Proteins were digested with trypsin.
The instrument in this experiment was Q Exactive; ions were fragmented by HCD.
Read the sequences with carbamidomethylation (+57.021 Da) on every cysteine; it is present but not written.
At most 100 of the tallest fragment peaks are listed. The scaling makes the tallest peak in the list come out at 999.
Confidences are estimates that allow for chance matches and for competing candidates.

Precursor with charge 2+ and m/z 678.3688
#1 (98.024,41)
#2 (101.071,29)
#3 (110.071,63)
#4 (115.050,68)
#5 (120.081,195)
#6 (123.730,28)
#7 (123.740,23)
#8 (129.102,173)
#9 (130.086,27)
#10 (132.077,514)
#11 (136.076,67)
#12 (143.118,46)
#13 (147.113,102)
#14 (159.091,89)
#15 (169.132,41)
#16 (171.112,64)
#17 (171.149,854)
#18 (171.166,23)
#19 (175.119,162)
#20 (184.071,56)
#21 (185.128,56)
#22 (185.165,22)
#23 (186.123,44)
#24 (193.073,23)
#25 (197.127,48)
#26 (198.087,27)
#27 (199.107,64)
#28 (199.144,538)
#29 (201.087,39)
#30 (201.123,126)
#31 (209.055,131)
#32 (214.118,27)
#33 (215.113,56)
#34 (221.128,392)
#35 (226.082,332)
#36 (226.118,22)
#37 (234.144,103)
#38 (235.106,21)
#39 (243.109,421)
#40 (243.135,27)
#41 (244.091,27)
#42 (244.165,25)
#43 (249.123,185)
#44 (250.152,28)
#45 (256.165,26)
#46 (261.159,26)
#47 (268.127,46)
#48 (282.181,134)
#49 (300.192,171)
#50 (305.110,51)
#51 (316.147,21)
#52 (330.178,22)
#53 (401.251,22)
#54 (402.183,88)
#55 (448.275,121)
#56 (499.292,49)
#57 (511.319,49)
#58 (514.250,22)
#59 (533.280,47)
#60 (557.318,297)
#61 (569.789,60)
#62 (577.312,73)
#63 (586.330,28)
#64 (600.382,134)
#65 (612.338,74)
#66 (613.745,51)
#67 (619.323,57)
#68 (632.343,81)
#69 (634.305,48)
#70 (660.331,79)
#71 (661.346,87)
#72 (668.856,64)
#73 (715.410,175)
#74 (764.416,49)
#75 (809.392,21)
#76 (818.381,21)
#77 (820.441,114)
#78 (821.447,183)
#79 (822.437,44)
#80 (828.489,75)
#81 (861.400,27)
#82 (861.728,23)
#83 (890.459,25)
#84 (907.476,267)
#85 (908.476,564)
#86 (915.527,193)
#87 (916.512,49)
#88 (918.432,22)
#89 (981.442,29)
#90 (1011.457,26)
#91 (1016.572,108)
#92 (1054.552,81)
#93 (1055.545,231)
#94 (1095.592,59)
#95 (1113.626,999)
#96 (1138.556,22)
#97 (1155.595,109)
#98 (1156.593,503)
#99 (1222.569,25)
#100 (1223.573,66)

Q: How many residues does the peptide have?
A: 12 residues in total.

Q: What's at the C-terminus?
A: Arginine, R.

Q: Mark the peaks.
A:
175.119  y(1)
600.382  y(5)
715.410  y(6)
828.489  y(7)
915.527  y(8)
1016.572  y(9)
1113.626  y(10)
557.318  y(10) 2+
243.109  b(2)
612.338  y(11)-H2O 2+
226.082  b(2)-NH3
215.113  a(2)
514.250  internal PTSID
101.071  immonium Q

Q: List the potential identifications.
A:
  NQPTSIDLNVVR, probability 99%
Likely also present: VVTFSGSVETLSK (2+), giving y(1) 147.113, b(2) 199.144, y(2) 234.144, b(3) 300.192, y(4) 448.275, y(8) 820.441, y(9) 907.476, y(11) 1155.595